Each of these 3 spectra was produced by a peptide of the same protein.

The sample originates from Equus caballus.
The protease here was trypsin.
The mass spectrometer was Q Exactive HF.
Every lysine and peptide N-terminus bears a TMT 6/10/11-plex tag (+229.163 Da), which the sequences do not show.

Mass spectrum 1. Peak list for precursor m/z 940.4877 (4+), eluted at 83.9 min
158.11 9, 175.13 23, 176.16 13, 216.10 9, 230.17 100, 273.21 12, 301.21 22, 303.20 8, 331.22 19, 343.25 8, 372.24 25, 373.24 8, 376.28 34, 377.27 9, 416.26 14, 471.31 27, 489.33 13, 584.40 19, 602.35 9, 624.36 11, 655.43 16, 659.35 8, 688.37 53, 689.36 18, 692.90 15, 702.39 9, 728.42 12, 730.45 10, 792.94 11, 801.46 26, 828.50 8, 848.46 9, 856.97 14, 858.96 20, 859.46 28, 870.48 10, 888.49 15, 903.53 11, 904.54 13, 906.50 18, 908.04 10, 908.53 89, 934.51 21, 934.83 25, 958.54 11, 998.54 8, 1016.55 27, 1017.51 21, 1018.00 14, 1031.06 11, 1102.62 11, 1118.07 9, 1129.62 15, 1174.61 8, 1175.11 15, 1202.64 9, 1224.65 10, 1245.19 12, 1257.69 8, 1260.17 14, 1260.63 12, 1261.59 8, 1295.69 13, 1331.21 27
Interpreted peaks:
mz,ion
376.28,y1
692.90,y8^2
728.42,y9^2
792.94,y10^2
856.97,y11^2
906.50,y12^2
688.37,b4
801.46,b5
888.49,b6
1016.55,b7
1129.62,b8
1257.69,b9
848.46,y11-NH3^2
870.48,b6-H2O
998.54,b7-H2O
230.17,tag ion
Putative IDs:
* LETDISQLQGEM(+15.99)EDIVQEAHNAEEKAK - 99%

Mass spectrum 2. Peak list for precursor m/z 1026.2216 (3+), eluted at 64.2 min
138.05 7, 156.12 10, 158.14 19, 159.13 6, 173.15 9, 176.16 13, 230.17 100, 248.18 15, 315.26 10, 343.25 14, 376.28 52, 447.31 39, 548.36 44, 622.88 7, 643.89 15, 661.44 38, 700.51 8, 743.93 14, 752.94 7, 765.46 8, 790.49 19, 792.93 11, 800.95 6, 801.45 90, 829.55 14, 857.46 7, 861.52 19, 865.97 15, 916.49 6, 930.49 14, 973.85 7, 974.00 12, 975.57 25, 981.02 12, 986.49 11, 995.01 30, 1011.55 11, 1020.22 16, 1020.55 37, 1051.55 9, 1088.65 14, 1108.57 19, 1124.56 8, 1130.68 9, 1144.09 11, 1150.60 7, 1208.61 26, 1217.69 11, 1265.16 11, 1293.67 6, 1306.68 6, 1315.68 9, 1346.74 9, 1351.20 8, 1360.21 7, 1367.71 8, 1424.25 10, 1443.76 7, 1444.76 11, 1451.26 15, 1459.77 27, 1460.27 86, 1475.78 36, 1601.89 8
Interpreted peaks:
mz,ion
376.28,y1
447.31,y2
548.36,y3
661.44,y4
790.49,y5
861.52,y6
975.57,y7
1088.65,y8
1217.69,y9
1346.74,y10
1475.78,y11
974.00,y15^2
1124.56,y18^2
1367.71,y20^2
343.25,b1
700.51,b2
829.55,b3
1130.68,b6
643.89,b7^2
743.93,b9^2
1601.89,b10
801.45,b10^2
865.97,b11^2
930.49,b12^2
995.01,b13^2
1051.55,b14^2
1108.57,b15^2
1144.09,b16^2
1208.61,b17^2
1265.16,b18^2
1315.68,b19^2
1351.20,b20^2
792.93,b10-NH3^2
857.46,b11-NH3^2
986.49,b13-NH3^2
1306.68,b19-H2O^2
315.26,a1
1020.22,parent-H2O^3
1020.55,parent-NH3^3
230.17,tag ion
Putative IDs:
* IKEATERAEDEEEINAELTAK - 99%

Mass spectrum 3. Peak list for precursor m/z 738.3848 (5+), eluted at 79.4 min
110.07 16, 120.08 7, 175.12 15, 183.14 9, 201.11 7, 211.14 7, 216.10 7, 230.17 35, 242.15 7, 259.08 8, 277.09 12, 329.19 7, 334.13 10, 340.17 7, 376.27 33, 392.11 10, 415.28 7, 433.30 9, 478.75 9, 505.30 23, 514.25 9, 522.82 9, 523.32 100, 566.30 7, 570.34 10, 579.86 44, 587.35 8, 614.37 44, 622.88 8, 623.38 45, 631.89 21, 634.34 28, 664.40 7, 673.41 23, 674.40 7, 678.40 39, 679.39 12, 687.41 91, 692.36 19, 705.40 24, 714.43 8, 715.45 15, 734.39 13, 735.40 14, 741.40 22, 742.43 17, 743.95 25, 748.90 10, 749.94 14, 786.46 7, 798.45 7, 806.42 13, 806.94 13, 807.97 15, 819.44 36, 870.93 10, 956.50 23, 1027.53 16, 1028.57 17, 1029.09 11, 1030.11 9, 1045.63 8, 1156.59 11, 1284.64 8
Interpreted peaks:
mz,ion
376.27,y1
705.40,y4
819.44,y5
956.50,y6
478.75,y6^2
1027.53,y7
1156.59,y8
1284.64,y9
692.36,y10^2
748.90,y11^2
870.93,y13^2
415.28,b3^2
1045.63,b5
523.32,b5^2
579.86,b6^2
623.38,b7^2
687.41,b8^2
743.95,b9^2
807.97,b10^2
614.37,b7-H2O^2
678.40,b8-H2O^2
216.10,int SQ
392.11,int M(+15.99)ED
110.07,immonium H
230.17,tag ion
Putative IDs:
* KLETDISQLQGEM(+15.99)EDIVQEAHNAEEK - 99%

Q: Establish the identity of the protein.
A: Myosin-1 (MYH1, Q8MJV0).